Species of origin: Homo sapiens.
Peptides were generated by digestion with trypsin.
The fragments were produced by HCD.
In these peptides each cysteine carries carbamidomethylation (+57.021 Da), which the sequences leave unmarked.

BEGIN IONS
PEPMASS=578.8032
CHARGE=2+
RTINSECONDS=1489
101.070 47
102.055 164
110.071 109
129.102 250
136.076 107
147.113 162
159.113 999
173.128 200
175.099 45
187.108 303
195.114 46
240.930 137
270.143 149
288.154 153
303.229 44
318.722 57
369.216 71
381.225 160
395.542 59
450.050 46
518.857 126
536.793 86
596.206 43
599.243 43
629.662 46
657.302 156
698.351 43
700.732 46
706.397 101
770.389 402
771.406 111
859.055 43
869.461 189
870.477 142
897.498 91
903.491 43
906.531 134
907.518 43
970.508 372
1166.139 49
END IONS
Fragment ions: 159.113: a2 | 770.389: y6 | 970.508: y8 | 187.108: b2 | 129.102: y1-H2O | 869.461: y7 | 102.055: E immonium | 147.113: y1 | 381.225: y3 | 657.302: y5 | 288.154: b3 | 270.143: b3-H2O | 110.071: H immonium | 369.216: b4-H2O
Top hit: SVTVIM[Oxidation]EPHK
Confidence: near certain
Modifications: oxidation on M6 | Elemental formula: C50H85N13O16S | Theoretical neutral mass: 1155.5958 Da | Precursor error: -3.4 ppm | From protein: Transformation/transcription domain-associated protein (TRRAP, Q9Y4A5) | Taxon: Homo sapiens | Neutral mass: 1155.592 Da | Residues whose order the peaks leave open: S1-V2, M6-E7, P8-H9